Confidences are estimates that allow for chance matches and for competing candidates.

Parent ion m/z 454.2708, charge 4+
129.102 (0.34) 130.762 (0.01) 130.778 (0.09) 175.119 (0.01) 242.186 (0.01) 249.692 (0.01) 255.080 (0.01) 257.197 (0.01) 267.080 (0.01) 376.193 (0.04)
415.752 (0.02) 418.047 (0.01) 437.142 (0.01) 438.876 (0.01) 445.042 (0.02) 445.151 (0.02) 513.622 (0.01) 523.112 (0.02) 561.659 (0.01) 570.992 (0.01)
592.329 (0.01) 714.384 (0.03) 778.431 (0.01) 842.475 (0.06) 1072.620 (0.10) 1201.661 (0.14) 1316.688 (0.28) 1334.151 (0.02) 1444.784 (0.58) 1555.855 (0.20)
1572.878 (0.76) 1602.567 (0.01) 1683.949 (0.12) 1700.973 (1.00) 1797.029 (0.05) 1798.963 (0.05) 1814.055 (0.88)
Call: IKKKDELERVAKSNR - confident, 99%
Formula: C77H140N26O24
Calculated mass: 1813.0534 Da
Mass error: +0.4 ppm
Cleavages seen: 9 of 14
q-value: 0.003
From protein: Small ribosomal subunit protein uS7 (RPS5, P46782)
Location: 190-204
Order not fixed by the main ion series: L7-E8, R9-K12, S13-N14
Matched peaks: 175.12: y1, 376.19: y3, 415.75: y7^2, 1072.62: y9, 1201.66: y10, 1316.69: y11, 1444.78: y12, 1572.88: y13, 1700.97: y14, 242.19: b2, 249.69: b4^2, 592.33: y10-18^2, 714.38: y12-17^2, 1555.86: y13-17, 778.43: y13-17^2, 1683.95: y14-17, 842.48: y14-17^2, 1814.06: precursor, 257.20: internal KK

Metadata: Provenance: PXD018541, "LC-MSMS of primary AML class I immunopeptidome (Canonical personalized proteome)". Sample from Homo sapiens. Sample conditions: material: leukemic blasts; clinical group: acute myeloid leukemia; extract: MHC class I peptides. These are peptides measured without any protease digest. Acquisition instrument: Q Exactive HF.